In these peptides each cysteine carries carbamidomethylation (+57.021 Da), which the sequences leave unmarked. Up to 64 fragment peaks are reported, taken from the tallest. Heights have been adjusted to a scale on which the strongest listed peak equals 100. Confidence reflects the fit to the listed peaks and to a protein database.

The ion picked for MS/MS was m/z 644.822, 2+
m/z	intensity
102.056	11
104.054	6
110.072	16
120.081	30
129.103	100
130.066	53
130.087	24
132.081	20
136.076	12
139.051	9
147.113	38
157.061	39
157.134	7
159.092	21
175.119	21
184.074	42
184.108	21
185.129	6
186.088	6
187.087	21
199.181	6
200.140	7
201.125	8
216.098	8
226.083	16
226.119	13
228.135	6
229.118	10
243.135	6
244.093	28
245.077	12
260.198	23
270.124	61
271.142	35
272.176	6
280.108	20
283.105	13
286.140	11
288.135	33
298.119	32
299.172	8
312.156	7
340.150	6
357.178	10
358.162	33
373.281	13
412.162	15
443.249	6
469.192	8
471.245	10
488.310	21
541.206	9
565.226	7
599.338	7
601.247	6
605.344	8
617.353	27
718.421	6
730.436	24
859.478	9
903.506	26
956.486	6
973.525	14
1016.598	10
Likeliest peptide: EWNELEDLLK (very strong, 99%)
Modified residues: none | Monoisotopic mass: 1287.6347 Da | Backbone bonds with an ion: 8 of 9 | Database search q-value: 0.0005 | Species: Neurospora crassa | Stretches of unproven order: E1-W2
Peak annotations: 102.056 a1; 129.103 y1-H2O; 130.087 y1-NH3; 147.113 y1; 159.092 imm. W; 260.198 y2; 288.135 a2; 298.119 b2-H2O; 340.150 internal LED-H2O; 357.178 internal NEL; 358.162 internal LED; 373.281 y3; 412.162 b3-H2O; 471.245 internal LEDL; 488.310 y4; 541.206 b4-H2O; 599.338 y5-H2O; 617.353 y5; 730.436 y6; 859.478 y7; 973.525 y8

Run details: Derived from Neurospora crassa. The sample: strain: FGSC 2489; genotype: wild type; medium: Vogel's salts, pre-grown on 2% sucrose; treatment: D-xylose; dose: 2 mM; time: 2 minute. The enzyme used for digestion was trypsin. Spectra from Q Exactive.